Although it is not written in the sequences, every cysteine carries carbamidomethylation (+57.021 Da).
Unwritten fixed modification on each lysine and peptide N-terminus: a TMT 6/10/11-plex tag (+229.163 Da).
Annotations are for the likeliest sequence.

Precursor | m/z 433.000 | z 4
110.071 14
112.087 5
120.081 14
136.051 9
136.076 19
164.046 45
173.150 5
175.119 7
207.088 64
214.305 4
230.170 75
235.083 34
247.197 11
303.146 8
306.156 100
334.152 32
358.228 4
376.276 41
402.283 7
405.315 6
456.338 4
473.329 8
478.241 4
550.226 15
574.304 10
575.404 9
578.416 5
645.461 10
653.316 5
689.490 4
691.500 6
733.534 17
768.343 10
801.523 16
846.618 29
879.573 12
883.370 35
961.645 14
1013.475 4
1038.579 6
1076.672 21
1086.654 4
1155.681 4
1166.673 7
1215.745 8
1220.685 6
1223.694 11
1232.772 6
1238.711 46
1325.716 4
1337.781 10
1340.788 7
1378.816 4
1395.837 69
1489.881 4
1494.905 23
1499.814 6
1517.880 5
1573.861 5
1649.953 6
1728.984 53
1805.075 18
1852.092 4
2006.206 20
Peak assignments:
110.071	Imm-H
112.087	Imm-R-NH3
120.081	Imm-F
230.170	cleaved tag
358.228	b1
376.276	y1
473.329	y2
574.304	b3
879.573	y5
1155.681	y7
1728.984	p
Rank 1: QTDFEHRIPK, 90%
Mods: only the fixed ones
Share of listed intensity explained: 22%
Backbone bonds with an ion: 5 of 9
Precursor neutral mass: 1727.971 Da
Order not fixed by the main ion series: T2-D3, F4-E5, H6-I8

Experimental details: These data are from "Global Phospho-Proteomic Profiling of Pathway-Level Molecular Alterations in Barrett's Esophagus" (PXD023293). Species: Homo sapiens. Recorded for this sample: material: esophageal biopsy; multiplexed: Barrett's esophagus, paired adjacent normal and non-Barrett's control biopsies. The protein sample was treated with trypsin for digestion. Instrument of acquisition: Q Exactive HF-X. Multiply charged fragments may be listed at their singly charged m/z, since the data were charge-deconvoluted.